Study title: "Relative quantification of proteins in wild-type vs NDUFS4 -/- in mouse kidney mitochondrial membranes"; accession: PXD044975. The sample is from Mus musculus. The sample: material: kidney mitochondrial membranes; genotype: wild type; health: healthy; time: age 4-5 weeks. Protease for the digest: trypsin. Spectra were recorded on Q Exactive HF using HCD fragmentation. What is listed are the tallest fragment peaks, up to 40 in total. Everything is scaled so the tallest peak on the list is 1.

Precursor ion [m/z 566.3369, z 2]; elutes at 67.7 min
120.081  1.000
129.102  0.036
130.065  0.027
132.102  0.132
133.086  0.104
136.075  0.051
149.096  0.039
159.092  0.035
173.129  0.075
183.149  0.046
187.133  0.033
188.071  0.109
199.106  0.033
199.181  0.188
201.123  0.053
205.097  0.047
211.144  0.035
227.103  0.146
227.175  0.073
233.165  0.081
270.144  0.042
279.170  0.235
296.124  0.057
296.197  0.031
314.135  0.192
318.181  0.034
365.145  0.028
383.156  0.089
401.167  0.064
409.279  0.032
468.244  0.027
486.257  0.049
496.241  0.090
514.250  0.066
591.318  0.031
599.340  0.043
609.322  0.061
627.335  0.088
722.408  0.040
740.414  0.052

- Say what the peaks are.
  y1 = 132.102, y2 = 279.170, b2 = 227.175, b6 = 627.335, b7 = 740.414, b6-H2O = 609.322, b7-H2O = 722.408, a2 = 199.181, a6 = 599.340, int. SI-CO = 173.129, int. LP-CO = 183.149, int. PE-CO = 199.106, int. SI = 201.123, int. LP = 211.144, int. PE = 227.103, int. PES-H2O = 296.124, int. PES = 314.135, int. PESS = 401.167, int. PESSI = 514.250, Imm-F = 120.081

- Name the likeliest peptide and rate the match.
  ILPESSILFL
Confidence: 0.99